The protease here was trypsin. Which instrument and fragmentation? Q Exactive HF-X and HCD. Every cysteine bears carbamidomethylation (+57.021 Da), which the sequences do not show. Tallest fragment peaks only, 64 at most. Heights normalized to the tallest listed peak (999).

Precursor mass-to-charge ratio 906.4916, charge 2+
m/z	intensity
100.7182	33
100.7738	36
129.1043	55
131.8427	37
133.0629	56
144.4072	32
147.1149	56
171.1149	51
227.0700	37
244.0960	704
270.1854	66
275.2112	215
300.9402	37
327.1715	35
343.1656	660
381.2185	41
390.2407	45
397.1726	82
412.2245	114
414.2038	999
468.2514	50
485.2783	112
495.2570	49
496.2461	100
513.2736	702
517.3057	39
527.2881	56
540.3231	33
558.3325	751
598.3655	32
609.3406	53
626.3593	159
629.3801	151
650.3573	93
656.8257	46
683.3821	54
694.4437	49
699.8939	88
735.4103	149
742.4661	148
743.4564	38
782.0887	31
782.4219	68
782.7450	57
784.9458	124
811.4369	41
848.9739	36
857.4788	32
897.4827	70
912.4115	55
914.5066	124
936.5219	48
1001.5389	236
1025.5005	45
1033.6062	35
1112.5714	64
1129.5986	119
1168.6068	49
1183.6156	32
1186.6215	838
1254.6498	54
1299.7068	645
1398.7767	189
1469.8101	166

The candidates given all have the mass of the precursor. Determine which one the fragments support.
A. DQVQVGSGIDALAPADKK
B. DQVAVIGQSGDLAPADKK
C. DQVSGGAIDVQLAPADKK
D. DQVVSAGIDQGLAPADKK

(B)

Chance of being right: 0.99
Matched peaks:
129.1043  y1-H2O
147.1149  y1
171.1149  VA internal
227.0700  b2-NH3
244.0960  b2
270.1854  VAV internal
275.2112  y2
343.1656  b3
390.2407  y3
397.1726  b4-NH3
412.2245  PADK internal
414.2038  b4
485.2783  a5
496.2461  b5-NH3
513.2736  b5
540.3231  y5-H2O
558.3325  y5
598.3655  a6
626.3593  b6
650.3573  y13²⁺
683.3821  b7
699.8939  y14²⁺
735.4103  y15²⁺
784.9458  y16²⁺
811.4369  b8
848.9739  y17²⁺
857.4788  y8
897.4827  prec-H2O²⁺
914.5066  y9
1001.5389  y10
1112.5714  y11-NH3
1129.5986  y11
1168.6068  y12-H2O
1183.6156  b12
1186.6215  y12
1254.6498  b13
1299.7068  y13
1398.7767  y14
1469.8101  y15